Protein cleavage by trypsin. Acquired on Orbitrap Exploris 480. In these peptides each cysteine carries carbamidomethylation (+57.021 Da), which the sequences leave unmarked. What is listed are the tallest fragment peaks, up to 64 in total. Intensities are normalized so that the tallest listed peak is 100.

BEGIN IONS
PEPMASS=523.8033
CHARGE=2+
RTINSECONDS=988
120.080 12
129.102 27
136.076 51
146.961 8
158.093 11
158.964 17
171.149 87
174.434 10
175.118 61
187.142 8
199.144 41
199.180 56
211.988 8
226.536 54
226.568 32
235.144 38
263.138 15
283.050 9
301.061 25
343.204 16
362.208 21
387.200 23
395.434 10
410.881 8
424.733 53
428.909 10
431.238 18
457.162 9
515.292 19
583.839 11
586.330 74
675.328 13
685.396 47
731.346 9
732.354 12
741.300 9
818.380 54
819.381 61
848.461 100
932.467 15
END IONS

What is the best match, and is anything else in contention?
VVYVAKPDR
Est. probability: 99%

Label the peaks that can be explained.
y_7 848.461; a_2 171.149; y_5 586.330; y_1 175.118; y_7²⁺ 424.733; Imm-Y 136.076; y_6 685.396; b_2 199.144; internal VY-CO 235.144; y_3 387.200; b_3 362.208; y_4 515.292; y_6²⁺ 343.204; internal VY 263.138; y_1-NH3 158.093

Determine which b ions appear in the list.
b2 and b3.

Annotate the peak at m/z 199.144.
The peak at m/z 199.144 is b_2: the first 2 residues (VV), charge 1+.